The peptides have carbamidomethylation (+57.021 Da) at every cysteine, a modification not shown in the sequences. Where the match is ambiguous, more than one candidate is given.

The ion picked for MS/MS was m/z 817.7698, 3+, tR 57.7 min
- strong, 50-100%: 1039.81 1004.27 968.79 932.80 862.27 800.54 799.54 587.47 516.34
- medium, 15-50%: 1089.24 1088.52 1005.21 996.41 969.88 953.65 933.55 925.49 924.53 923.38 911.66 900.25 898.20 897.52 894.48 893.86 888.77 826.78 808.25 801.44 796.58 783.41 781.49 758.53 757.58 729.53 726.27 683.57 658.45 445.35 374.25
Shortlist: {"AQLAAAQAAEATLQAELAAAAAAQAR": "90%"}
Modifications: none
Calculated monoisotopic mass: 2450.2877 Da
Intensity explained: 53%
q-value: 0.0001
Protein match: Uncharacterized protein (CHLRE_07g336750v5, A0A2K3DKA0)
Residues: 2134-2159
Protein's organism: Chlamydomonas reinhardtii
Peak identities:
374.25	y3
445.35	y4
516.34	y5
587.47	y6
658.45	y7
729.53	y8
800.54	y9
796.58	b9
925.49	b10
826.78	b17^2
862.27	b18^2
897.52	b19^2
968.79	b21^2
1004.27	b22^2
1039.81	b23^2
783.41	y9-17
888.77	b19-18^2
801.44	y9 M+1

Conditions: In terms of species, the sample is from Chlamydomonas reinhardtii. Sample conditions: run type: fraction series; material: whole cells; fraction: 50. The sample was digested using trypsin. Fragmentation was done with CID. MS2 resolution: low (0.5 m/z tolerance).